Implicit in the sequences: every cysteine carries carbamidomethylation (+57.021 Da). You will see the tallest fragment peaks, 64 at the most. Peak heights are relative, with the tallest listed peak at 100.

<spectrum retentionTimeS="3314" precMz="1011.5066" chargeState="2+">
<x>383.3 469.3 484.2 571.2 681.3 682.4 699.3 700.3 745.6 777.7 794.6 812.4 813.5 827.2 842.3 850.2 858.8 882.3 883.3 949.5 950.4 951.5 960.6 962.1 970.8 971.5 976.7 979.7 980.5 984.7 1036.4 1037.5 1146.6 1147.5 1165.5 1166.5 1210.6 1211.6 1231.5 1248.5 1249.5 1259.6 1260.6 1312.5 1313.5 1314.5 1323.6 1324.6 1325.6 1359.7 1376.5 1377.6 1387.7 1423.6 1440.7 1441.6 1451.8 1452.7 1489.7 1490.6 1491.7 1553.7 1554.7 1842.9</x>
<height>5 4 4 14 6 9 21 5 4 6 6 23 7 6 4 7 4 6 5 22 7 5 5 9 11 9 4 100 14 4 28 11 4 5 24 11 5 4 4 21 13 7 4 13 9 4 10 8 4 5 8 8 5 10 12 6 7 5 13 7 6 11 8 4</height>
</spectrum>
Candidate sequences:
1. LQQVLQM[+15.9949]ESHIQSTSDR[+6.0201] [99%]
Chemical formula: C76[13C]6H138N26O31S
Calculated mass: 2020.9943 Da
Precursor error: +2.1 ppm
Intensity explained: 49%
Species: Homo sapiens
Order not shown by the fragments: L1-V4, S15-R17
Peak assignments: 383.3 = y3, 484.2 = y4, 571.2 = y5, 699.3 = y6, 812.4 = y7, 949.5 = y8, 1036.4 = y9, 1165.5 = y10, 1312.5 = y11, 1440.7 = y12, 1553.7 = y13, 469.3 = b4, 1210.6 = b10, 1323.6 = b11, 1451.8 = b12, 681.3 = y6-H2O, 1147.5 = y10-H2O, 1423.6 = y12-NH3, 682.4 = a6, 700.3 = y6 iso1, 813.5 = y7 iso1, 950.4 = y8 iso1, 1037.5 = y9 iso1, 1166.5 = y10 iso1, 1211.6 = b10 iso1, 1313.5 = y11 iso1, 1324.6 = b11 iso1, 1441.6 = y12 iso1, 1452.7 = b12 iso1, 1554.7 = y13 iso1

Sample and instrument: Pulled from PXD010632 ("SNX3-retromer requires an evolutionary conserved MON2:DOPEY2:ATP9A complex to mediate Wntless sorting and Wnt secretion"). Sample: Homo sapiens. Experimental condition: strain: RPE-1; material: cell lysate; extract: GFP nanotrap immunoprecipitation; silac channels: GFP (light), GFP-SNX3 (medium), GFP-SNX12 (heavy). The peptides result from digestion with trypsin. Instrument: LTQ Orbitrap Velos; fragmentation: CID. Fragment masses are of low resolution, good to about 0.5 m/z.